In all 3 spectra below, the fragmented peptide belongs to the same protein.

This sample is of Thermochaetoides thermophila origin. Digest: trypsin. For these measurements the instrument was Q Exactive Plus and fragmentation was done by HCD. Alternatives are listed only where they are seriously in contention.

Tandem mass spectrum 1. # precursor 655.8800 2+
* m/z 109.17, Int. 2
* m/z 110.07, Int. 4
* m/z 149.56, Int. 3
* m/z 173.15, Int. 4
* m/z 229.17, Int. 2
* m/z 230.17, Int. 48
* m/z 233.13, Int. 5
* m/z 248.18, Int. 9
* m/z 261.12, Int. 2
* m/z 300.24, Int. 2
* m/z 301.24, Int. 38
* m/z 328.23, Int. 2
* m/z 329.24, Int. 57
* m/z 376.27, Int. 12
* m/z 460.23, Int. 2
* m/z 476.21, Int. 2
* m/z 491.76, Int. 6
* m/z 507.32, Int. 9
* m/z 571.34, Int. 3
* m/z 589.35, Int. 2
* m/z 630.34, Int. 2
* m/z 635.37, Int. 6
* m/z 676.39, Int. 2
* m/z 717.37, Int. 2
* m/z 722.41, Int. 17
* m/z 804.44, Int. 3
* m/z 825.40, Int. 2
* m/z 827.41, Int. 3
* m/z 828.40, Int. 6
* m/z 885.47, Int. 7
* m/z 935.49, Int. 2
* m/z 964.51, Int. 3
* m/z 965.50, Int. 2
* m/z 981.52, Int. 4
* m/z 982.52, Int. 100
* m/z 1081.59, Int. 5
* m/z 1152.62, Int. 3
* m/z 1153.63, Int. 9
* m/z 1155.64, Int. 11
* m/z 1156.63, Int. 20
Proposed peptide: (+229.16)-VPYSQMK(+229.16) [0.99]
Identified fragments: y_1 at 376.27, y_2 at 507.32, y_3 at 635.37, y_4 at 722.41, y_5 at 885.47, y_6 at 982.52, y_6++ at 491.76, b_1 at 329.24, b_3 at 589.35, b_4 at 676.39, b_5 at 804.44, b_6 at 935.49, y_6-H2O at 964.51, y_6-NH3 at 965.50, b_3-H2O at 571.34, a_1 at 301.24, internal PY-CO at 233.13, internal PY at 261.12, internal PYSQ at 476.21, intact tag at 230.17

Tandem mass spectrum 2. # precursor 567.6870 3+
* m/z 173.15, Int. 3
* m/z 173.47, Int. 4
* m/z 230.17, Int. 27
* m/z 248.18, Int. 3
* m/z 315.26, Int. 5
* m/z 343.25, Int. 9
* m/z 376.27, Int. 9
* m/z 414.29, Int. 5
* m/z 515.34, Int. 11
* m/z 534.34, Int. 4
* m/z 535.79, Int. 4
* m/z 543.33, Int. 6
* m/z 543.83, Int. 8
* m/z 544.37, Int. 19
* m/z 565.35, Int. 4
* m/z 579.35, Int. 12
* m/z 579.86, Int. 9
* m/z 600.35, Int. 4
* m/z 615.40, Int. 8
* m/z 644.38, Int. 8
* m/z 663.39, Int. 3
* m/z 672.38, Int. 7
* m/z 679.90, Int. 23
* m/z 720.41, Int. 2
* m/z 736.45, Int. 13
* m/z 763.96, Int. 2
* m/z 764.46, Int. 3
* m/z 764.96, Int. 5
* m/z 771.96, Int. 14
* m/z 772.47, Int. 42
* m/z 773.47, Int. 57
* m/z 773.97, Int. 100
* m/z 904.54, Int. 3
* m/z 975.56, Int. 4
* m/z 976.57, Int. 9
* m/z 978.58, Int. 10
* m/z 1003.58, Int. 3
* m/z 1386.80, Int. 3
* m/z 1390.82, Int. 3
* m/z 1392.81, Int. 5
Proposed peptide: (+229.16)-IAEEGK(+229.16)APAK(+229.16) [0.99]
Identified fragments: y_1 at 376.27, y_3 at 544.37, y_4 at 615.40, y_6++ at 515.34, y_8++ at 644.38, y_9++ at 679.90, b_1 at 343.25, b_2 at 414.29, b_3 at 543.33, b_4 at 672.38, b_6++ at 543.83, b_7++ at 579.35, b_9++ at 663.39, a_1 at 315.26, intact tag at 230.17

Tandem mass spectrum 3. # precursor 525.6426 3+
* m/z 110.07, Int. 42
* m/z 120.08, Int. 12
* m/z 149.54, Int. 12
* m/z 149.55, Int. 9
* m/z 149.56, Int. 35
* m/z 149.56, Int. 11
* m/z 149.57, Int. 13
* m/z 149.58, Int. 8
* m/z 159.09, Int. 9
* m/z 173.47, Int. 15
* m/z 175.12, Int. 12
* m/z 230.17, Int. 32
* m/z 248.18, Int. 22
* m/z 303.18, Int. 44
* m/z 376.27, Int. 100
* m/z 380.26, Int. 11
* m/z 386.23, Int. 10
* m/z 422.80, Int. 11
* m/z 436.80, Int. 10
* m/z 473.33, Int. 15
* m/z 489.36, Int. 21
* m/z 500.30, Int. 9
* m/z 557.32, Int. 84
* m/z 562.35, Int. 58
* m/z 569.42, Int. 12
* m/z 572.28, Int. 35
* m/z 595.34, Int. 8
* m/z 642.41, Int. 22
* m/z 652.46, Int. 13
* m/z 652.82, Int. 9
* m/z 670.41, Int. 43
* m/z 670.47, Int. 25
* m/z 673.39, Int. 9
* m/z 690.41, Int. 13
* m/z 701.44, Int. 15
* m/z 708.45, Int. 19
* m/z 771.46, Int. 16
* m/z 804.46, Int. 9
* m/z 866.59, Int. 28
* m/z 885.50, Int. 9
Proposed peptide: (+229.16)-AAAGGITNQWK(+229.16) [0.90]
Identified fragments: y_1 at 376.27, y_2 at 562.35, y_3 at 690.41, y_4 at 804.46, b_4 at 500.30, b_5 at 557.32, b_6 at 670.41, b_7 at 771.46, b_8 at 885.50, y_3-NH3 at 673.39, a_6 at 642.41, imm W at 159.09, intact tag at 230.17

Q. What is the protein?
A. NAD-dependent epimerase/dehydratase domain-containing protein (CTHT_0041370, G0SA86, Chaetomium thermophilum).

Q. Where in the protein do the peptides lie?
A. AAAGGITNQWK (81-91), VPYSQMK (128-134), IAEEGKAPAK (207-216).

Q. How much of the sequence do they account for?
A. covered=28; length=235 residues; coverage=12%